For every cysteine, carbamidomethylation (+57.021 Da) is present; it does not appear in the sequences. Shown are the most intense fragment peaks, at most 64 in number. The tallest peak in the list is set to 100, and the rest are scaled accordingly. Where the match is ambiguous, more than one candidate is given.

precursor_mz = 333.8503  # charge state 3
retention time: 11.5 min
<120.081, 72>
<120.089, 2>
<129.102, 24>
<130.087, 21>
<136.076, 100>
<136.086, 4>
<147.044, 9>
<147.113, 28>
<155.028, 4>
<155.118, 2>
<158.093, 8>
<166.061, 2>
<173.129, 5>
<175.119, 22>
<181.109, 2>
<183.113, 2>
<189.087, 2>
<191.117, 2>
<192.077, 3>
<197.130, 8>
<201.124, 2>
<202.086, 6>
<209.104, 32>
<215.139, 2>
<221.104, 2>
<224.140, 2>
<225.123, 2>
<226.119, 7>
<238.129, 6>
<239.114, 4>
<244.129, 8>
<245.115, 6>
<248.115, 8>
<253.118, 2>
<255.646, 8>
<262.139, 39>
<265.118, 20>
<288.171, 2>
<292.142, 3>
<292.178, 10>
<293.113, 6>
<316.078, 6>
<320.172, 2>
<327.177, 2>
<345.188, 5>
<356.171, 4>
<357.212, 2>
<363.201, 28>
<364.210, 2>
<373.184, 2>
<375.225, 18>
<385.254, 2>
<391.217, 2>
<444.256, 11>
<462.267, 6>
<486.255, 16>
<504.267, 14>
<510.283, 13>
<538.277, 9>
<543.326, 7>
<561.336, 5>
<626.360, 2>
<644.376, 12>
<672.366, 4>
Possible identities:
  FAHT(-18.01)VVTSR - 85%
  none of these - 15%
Modified residues: dehydration on T4 | Formula: C45H70N14O12 | Mass error: -0.7 ppm | Matched intensity: 32% | Bond coverage: 6 of 8 | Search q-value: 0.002 | Protein match: Inter-alpha-trypsin inhibitor heavy chain H4 (ITIH4, Q14624) | Species: Homo sapiens | Measured neutral mass: 998.529 Da | Order taken from the database: F1-A2, T7-S8
Peaks accounted for: y1 175.119 | y3 363.201 | y4 462.267 | y5 561.336 | y6 644.376 | y7 2+ 391.217 | b3 356.171 | b5 538.277 | y1-NH3 158.093 | y3-H2O 345.188 | y4-H2O 444.256 | y5-H2O 543.326 | y6-H2O 626.360 | a2 191.117 | a5 510.283 | internal-AHT(-18.01) 292.142 | internal-HT(-18.01)V 320.172 | imm F 120.081

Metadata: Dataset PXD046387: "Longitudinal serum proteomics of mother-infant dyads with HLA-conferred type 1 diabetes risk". organism=Homo sapiens. Conditions of this sample: material: serum; clinical group: HLA-conferred type 1 diabetes risk. Cleaved with trypsin. The peptide ions were fragmented by HCD; the mass spectrometer was Q Exactive HF.